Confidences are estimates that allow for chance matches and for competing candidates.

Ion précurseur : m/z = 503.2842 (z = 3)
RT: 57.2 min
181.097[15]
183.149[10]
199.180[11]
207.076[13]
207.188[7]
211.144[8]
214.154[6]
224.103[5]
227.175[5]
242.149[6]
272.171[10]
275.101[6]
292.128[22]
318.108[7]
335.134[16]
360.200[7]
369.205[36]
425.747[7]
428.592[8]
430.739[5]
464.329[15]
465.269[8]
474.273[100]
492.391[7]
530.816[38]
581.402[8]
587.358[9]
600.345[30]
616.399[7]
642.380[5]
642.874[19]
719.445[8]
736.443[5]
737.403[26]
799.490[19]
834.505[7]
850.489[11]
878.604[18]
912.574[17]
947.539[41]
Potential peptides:
1) [Carbamyl]-YQILPLHSQIPR (very high, 99%)
Mass error: +0.0 ppm; Intensity explained: 71%; From protein: ATP-dependent RNA helicase A (DHX9, Q08211); Taxon: Homo sapiens; Observed mass: 1506.831 Da; Order taken from the database: S8-I10, P11-R12
Peak identities: 272.171 is y2 +PR | 600.345 is y5 +SQI | 737.403 is y6 +H | 369.205 is y6(2+) | 850.489 is y7 +L | 425.747 is y7(2+) | 947.539 is y8 +P | 474.273 is y8(2+) | 530.816 is y9(2+) +L | 587.358 is y10(2+) +I | 207.076 is b1 +[Carbamyl]-Y | 335.134 is b2 +Q | 360.200 is y6-18(2+) | 465.269 is y8-18(2+) | 642.380 is y11-18(2+) | 642.874 is y11-17(2+) | 318.108 is b2-17 | 183.149 is internal LP-28 | 199.180 is internal IL-28 | 211.144 is internal LP | 214.154 is internal QI-28 | 227.175 is internal IL | 242.149 is internal QI

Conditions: Material from Homo sapiens was analysed. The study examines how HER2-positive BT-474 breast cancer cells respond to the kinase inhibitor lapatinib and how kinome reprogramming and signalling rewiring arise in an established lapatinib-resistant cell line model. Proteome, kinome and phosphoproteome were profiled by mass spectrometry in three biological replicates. The sample: strain: BT-474; material: cultured breast cancer cells; extract: full proteome, hydrophilic strong anion exchange fractionation; fraction: 2. Proteins were cut into peptides with trypsin. MS/MS fragmentation: HCD.